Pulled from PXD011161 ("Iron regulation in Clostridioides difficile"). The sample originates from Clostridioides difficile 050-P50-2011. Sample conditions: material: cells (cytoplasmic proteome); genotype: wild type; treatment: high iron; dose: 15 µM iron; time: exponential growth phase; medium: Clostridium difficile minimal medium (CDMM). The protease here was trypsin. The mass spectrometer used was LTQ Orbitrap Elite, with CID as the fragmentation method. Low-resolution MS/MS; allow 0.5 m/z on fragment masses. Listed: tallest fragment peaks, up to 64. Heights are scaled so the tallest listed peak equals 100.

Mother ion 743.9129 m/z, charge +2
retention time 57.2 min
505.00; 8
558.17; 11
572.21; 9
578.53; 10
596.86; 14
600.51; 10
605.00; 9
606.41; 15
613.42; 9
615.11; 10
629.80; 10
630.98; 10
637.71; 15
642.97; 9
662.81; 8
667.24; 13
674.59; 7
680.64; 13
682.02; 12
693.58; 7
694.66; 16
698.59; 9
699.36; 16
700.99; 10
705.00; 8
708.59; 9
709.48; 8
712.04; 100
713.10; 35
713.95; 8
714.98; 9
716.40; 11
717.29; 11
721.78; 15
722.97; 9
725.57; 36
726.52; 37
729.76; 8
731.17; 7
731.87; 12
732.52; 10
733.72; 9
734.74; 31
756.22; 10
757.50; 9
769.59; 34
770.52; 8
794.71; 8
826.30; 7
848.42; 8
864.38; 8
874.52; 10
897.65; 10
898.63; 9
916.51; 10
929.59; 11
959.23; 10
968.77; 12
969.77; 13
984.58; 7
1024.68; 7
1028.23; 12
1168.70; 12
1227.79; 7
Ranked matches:
#1 M[+15.9949]EELAKPAIDILK (strong, 90%)
PTMs: oxidation on M1
Elemental formula: C66H115N15O21S
Calculated mass: 1485.8113 Da
Precursor error: -0.0 ppm
Share of listed intensity explained: 13%
Cleavages seen: 4 of 12
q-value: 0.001
Measured neutral mass: 1485.811 Da
Matched peaks: 769.59 y7, 897.65 y8, 968.77 y9, 1227.79 b11, 572.21 b5-H2O, 734.74 precursor-H2O++, 770.52 y7 iso1